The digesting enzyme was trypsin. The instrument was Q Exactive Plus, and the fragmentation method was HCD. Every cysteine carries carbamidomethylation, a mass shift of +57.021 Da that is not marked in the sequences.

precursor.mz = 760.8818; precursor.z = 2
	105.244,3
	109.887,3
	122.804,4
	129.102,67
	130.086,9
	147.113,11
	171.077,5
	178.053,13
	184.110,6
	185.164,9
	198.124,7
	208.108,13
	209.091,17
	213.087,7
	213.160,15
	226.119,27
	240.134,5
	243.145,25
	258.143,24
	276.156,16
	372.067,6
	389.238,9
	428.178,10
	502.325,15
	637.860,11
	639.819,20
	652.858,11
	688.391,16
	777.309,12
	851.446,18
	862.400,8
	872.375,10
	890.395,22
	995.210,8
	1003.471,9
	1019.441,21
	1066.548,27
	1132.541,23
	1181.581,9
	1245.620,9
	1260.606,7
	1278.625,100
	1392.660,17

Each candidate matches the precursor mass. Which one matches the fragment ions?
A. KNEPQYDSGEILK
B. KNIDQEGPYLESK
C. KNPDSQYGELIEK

Choice C, KNPDSQYGELIEK.

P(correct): 99%
Assigned peaks:
y1-H2O 129.10
y1-NH3 130.09
y1 147.11
int. PD 213.09
b2-NH3 226.12
b2 243.15
y2-H2O 258.14
y2 276.16
y3 389.24
int. PDSQ 428.18
y4 502.33
y11^2 639.82
y6 688.39
y7 851.45
b8-H2O 872.38
b8 890.40
b9 1019.44
y9 1066.55
b10 1132.54
y10 1181.58
b11 1245.62
y11-H2O 1260.61
y11 1278.63
y12 1392.66